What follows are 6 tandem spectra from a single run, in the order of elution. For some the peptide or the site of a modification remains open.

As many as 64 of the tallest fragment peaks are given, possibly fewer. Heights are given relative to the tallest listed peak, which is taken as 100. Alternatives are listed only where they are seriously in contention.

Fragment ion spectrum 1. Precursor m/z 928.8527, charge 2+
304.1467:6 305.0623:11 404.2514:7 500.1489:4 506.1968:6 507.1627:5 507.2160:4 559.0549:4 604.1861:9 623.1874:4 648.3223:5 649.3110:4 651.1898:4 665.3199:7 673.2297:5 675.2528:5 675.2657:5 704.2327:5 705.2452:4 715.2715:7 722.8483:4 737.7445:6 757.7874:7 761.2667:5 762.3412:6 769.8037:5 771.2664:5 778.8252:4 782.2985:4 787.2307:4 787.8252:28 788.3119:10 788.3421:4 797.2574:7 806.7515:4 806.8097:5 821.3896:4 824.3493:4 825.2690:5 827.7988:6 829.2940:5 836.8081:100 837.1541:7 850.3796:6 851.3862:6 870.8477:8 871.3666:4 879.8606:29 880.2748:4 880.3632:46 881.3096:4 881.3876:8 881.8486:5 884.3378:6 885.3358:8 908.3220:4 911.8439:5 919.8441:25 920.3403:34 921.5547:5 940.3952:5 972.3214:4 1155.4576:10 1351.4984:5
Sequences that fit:
#1 SPHS[Phospho]DVGC[Carbamidomethyl]SSDEDGTVK (confidence 50%)
#2 SPHSDVGC[Carbamidomethyl]S[Phospho]SDEDGTVK (confidence 25%)
#3 S[Phospho]PHSDVGC[Carbamidomethyl]SSDEDGTVK (confidence 10%)
#4 other (confidence 15%)
The peaks do not settle the modification site.
Assignments, assuming the first: y(15)++ = 836.8081; precursor-H3PO4++ M+1 = 880.3632; precursor-NH3++ = 920.3403; precursor-H3PO4++ = 879.8606; y(15)-H3PO4++ = 787.8252; precursor-H2O++ = 919.8441; int HS[Phospho] = 305.0623; b(5)+ = 604.1861; y(16)++ = 885.3358; y(4)+ = 404.2514; b(15)-H2O++ = 797.2574; b(5)-H3PO4+ = 506.1968; y(8)+ M+1 = 851.3862; y(15)-H2O++ = 827.7988; y(8)+ = 850.3796; y(6)+ = 648.3223; b(16)-H3PO4++ = 806.8097

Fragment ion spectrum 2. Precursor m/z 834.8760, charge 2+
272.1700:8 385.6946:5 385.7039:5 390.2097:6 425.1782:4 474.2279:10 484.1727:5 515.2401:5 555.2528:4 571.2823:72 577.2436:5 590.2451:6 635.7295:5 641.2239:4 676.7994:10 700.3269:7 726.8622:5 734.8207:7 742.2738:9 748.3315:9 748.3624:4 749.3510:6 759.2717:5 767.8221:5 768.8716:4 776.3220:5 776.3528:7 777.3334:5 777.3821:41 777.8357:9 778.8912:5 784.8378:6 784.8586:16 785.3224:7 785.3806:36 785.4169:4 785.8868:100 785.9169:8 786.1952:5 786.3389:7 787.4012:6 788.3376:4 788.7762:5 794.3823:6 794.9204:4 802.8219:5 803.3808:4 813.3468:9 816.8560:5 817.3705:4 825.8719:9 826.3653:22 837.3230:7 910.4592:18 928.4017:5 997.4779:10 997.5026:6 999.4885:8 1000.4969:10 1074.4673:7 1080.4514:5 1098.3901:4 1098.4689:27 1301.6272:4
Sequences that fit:
#1 KTSSS[Phospho]TSPLEPPSDR (confidence 20%)
#2 KTSSSTS[Phospho]PLEPPSDR (confidence 20%)
#3 KTSS[Phospho]STSPLEPPSDR (confidence 15%)
#4 KTSSST[Phospho]SPLEPPSDR (confidence 15%)
#5 other (confidence 30%)
The peaks do not settle the modification site.
Assignments, assuming the first: precursor-H3PO4++ = 785.8868; y(5)+ = 571.2823; b(10)+ = 1098.4689; precursor-NH3++ = 826.3653; y(8)+ = 910.4592; b(10)-H3PO4+ = 1000.4969; y(4)+ = 474.2279; y(12)++ = 676.7994; precursor-H2O++ = 825.8719; b(7)-NH3+ = 742.2738; y(6)+ = 700.3269; y(9)+ = 997.5026; b(10)-H2O+ = 1080.4514

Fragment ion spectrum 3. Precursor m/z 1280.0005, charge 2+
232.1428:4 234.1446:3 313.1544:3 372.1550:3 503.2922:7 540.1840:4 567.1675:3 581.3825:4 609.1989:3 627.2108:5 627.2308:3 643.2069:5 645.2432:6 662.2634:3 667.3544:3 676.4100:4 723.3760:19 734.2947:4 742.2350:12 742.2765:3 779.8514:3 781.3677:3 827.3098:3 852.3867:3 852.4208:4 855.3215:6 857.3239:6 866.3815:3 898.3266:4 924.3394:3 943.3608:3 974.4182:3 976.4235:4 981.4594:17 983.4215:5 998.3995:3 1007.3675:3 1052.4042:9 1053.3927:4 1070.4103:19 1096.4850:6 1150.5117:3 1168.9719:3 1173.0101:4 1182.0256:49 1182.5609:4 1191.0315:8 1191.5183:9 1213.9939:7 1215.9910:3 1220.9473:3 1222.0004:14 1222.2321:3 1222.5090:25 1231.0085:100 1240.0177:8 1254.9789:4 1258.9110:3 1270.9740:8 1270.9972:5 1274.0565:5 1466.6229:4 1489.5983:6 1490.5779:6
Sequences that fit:
#1 SRS[Phospho]ESDLSQPES[Phospho]DEEGYALSGR (confidence 60%)
#2 S[Phospho]RSESDLSQPES[Phospho]DEEGYALSGR (confidence 30%)
#3 SRSES[Phospho]DLSQPES[Phospho]DEEGYALSGR (confidence 5%)
The peaks do not settle the modification site.
Assignments, assuming the first: precursor-H3PO4++ = 1231.0085; y(7)+ = 723.3760; b(9)+ = 1070.4103; y(9)+ = 981.4594; b(6)+ = 742.2350; b(9)-H2O+ = 1052.4042; y(5)+ = 503.2922; y(10)+ = 1096.4850; b(7)+ = 855.3215; precursor-H2O++ = 1270.9972; b(5)+ = 627.2108; b(16)-H3PO4++ = 898.3266; y(2)+ = 232.1428; b(4)+ = 540.1840; b(9)-NH3+ = 1053.3927; y(8)+ = 852.4208; b(5)-H2O+ = 609.1989; b(8)-H2O+ = 924.3394

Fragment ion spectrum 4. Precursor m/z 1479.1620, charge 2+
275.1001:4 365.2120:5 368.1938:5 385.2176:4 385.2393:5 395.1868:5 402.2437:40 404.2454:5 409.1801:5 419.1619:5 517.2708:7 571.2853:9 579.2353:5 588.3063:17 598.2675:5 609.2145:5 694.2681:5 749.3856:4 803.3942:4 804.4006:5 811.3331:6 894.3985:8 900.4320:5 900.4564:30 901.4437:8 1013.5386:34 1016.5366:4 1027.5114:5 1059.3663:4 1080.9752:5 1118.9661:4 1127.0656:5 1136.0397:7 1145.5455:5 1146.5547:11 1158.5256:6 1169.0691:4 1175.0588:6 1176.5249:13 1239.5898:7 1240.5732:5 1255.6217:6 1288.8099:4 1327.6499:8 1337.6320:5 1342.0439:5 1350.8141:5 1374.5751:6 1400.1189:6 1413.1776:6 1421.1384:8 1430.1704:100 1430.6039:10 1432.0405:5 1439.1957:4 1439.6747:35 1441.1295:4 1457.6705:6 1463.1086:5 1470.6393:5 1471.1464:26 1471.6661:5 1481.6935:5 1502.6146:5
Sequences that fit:
#1 GEYQESLRS[Phospho]LEEEGQELPQSADVQR (confidence 80%)
#2 GEYQES[Phospho]LRSLEEEGQELPQSADVQR (confidence 20%)
The peaks do not settle the modification site.
Assignments, assuming the first: precursor-H3PO4++ = 1430.1704; y(3)+ = 402.2437; y(13)-NH3+ = 1439.6747; y(9)+ = 1013.5386; y(8)+ = 900.4564; y(5)+ = 588.3063; b(20)-H2O++ = 1176.5249; y(5)-NH3+ = 571.2853; y(12)+ = 1327.6499; y(4)+ = 517.2708; y(22)-H3PO4++ = 1255.6217; b(10)-H3PO4+ = 1145.5455; b(6)+ = 694.2681; y(20)-H3PO4++ = 1127.0656; y(21)++ = 1240.5732; precursor-NH3++ = 1470.6393; y(3)-NH3+ = 385.2176; y(7)+ = 803.3942

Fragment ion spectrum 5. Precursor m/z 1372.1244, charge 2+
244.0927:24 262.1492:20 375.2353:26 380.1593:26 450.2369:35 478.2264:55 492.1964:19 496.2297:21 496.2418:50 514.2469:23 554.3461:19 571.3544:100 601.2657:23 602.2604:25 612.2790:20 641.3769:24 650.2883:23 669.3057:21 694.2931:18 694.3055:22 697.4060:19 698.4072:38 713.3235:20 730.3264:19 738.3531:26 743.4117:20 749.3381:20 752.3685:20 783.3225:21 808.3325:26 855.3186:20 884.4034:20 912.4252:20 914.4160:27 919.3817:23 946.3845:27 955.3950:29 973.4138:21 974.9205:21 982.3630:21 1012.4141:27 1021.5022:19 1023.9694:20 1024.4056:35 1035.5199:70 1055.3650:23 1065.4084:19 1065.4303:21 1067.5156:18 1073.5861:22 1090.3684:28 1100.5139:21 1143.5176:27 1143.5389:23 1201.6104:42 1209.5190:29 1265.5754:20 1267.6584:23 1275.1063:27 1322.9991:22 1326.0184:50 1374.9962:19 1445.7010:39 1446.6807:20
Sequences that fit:
#1 EPTSVSENEGISTIPS[Phospho]PVTS[Phospho]PVLSR (confidence 85%)
#2 other (confidence 15%)
Assignments: y(5)+ = 571.3544; y(9)+ = 1035.5199; b(5)-H2O+ = 496.2418; y(11)-H3PO4+ = 1201.6104; b(9)-H2O+ = 955.3950; b(10)-H2O+ = 1012.4141; b(11)+ = 1143.5176; y(6)+ = 738.3531; y(3)+ = 375.2353; b(5)+ = 514.2469; b(9)+ = 973.4138; y(2)+ = 262.1492; b(7)+ = 730.3264

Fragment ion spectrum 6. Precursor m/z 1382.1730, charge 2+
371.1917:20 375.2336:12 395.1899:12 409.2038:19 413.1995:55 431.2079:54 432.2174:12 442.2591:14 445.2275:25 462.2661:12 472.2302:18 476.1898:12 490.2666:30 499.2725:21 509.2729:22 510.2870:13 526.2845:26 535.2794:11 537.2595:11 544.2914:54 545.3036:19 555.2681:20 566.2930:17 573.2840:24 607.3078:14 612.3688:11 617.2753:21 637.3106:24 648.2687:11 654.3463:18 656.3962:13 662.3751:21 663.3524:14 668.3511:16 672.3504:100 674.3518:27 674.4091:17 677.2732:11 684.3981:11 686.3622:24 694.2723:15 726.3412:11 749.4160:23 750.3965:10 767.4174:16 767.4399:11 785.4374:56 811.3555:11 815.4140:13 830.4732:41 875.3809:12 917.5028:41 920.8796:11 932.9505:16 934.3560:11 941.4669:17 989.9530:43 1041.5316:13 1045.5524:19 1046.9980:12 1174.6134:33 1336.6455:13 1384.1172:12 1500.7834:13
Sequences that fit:
#1 VTTEIQLPSQS[Phospho]PVEEQSPASLSSLR (confidence 80%)
#2 VTTEIQLPS[Phospho]QSPVEEQSPASLSSLR (confidence 15%)
The peaks do not settle the modification site.
Assignments, assuming the first: b(6)+ = 672.3504; b(7)+ = 785.4374; b(4)-H2O+ = 413.1995; b(5)+ = 544.2914; b(4)+ = 431.2079; y(18)++ = 989.9530; y(8)+ = 830.4732; y(9)+ = 917.5028; y(11)+ = 1174.6134; b(5)-H2O+ = 526.2845; int TTEI = 445.2275; y(6)+ = 662.3751; int EIQ = 371.1917; y(10)+ = 1045.5524; b(6)-H2O+ = 654.3463; y(3)+ = 375.2336; y(4)+ = 462.2661; b(7)-H2O+ = 767.4399; y(14)++ = 750.3965

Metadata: The sample was obtained from Homo sapiens. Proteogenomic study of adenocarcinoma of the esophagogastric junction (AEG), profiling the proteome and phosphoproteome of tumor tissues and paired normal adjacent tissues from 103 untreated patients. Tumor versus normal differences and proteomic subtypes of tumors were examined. Tissue ground in liquid nitrogen, Triton X-100 lysis, TCA precipitation, trypsin digestion; IMAC phosphopeptide enrichment for phosphoproteome; nanoElute nanoLC on 25 cm C18 column, timsTOF Pro in PASEF mode. For digestion, trypsin was used.